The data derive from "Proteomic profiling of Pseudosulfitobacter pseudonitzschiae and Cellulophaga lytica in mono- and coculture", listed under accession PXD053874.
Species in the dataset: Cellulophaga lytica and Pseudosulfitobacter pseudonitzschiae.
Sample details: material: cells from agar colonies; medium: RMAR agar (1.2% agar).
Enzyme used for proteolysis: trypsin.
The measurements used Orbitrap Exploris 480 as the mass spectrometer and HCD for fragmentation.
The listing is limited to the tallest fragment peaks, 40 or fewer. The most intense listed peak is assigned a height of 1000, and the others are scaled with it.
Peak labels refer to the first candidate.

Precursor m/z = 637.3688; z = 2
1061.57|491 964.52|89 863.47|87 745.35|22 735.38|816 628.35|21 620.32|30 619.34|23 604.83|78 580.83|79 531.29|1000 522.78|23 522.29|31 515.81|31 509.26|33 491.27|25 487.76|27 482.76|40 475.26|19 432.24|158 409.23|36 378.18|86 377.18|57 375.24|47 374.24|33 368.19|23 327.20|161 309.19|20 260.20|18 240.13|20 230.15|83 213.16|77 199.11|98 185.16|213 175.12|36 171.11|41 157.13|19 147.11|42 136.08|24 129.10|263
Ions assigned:
175.12 → y1 +R
475.26 → y4 +ATQ
735.38 → y6 +PY
368.19 → y6^2
863.47 → y7 +K
432.24 → y7^2
964.52 → y8 +T
482.76 → y8^2
1061.57 → y9 +P
531.29 → y9^2
580.83 → y10^2 +V
213.16 → b2 +IV
620.32 → y5-H2O
522.29 → y9-H2O^2
522.78 → y9-NH3^2
185.16 → a2
171.11 → internal PT-CO
199.11 → internal PT
230.15 → internal TK
309.19 → internal PTK-H2O
327.20 → internal PTK
136.08 → imm Y
Putative peptide: IVPTKPYATQR - 99%
Mods: none
Elemental formula: C58H96N16O16
Precursor mass error: +3.2 ppm
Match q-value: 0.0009
Observed mass: 1272.723 Da